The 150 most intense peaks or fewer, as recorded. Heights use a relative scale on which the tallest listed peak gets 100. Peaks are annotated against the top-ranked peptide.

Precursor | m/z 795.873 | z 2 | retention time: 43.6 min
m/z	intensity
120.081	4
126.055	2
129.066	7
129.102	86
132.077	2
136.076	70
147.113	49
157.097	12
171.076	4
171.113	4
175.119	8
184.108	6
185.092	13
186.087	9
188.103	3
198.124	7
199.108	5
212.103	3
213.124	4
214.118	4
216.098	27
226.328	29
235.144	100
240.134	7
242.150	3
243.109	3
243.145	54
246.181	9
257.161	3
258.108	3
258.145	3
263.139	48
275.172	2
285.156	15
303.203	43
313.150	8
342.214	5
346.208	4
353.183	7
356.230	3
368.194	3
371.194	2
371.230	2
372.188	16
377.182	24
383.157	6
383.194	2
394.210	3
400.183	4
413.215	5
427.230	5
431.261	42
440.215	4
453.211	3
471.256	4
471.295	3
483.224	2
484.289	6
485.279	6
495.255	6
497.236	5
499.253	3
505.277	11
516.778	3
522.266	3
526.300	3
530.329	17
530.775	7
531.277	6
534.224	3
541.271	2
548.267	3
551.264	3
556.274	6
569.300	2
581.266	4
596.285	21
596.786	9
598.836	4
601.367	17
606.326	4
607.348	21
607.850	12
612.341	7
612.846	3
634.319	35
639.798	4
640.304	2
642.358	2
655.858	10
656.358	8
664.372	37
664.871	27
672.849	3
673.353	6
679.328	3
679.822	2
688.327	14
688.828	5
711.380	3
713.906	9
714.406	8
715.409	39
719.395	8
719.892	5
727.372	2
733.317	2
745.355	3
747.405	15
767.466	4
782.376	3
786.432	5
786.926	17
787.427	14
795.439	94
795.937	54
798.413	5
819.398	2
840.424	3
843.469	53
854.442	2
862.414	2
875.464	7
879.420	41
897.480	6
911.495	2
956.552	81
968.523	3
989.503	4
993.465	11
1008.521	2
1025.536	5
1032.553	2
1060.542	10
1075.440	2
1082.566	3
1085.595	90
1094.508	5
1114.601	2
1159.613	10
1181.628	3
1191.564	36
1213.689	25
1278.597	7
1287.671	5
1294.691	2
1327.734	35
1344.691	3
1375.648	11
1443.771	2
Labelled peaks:
147.113 y1 +K
275.172 y2 +Q
346.208 y3 +A
548.267 y5 +SD
879.420 y8 +PFS
440.215 y8²⁺
993.465 y9 +N
1094.508 y10 +T
1191.564 y11 +P
596.285 y11²⁺
1278.597 y12 +S
639.798 y12²⁺
1375.648 y13 +P
688.327 y13²⁺
745.355 y14²⁺ +N
216.098 b2 +TN
313.150 b3 +P
400.183 b4 +S
497.236 b5 +P
129.102 y1-H2O
257.161 y2-H2O
258.145 y2-NH3
679.328 y13-H2O²⁺
383.157 b4-NH3
188.103 a2
285.156 a3
372.188 a4
120.081 immonium F
596.786 y11²⁺ isotope
640.304 y12²⁺ isotope
688.828 y13²⁺ isotope
Proposed peptide: TNPSPTNPFSSDAQK
Probability correct: 0.99
Modifications: none; Monoisotopic mass: 1589.7322 Da; Matched intensity: 21%; Bond coverage: 11 of 14; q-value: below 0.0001; Precursor neutral mass: 1589.731 Da; Residues whose order the peaks leave open: P8-S10, S11-D12
Likely co-fragmented peptide: YVNKEIQNAVQGVK [z=2] - y2 246.181, b2 263.139, y3 303.203, b3 377.182, y4 431.261, b4 505.277, y5 530.329, y6 601.367, b5 634.319, y7 715.409, b6 747.405, y8 843.469, b7 875.464, y9 956.552, b8 989.503, b9 1060.542, y10 1085.595, b10 1159.613, y11 1213.689, b11 1287.671, y12 1327.734, b12 1344.691

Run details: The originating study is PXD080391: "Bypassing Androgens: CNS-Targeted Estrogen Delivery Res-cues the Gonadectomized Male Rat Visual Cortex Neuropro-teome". This sample is of Rattus norvegicus origin. Sample details: strain: Brown Norway; material: visual cortex. enzyme=trypsin. The instrument used was Orbitrap Exploris 480.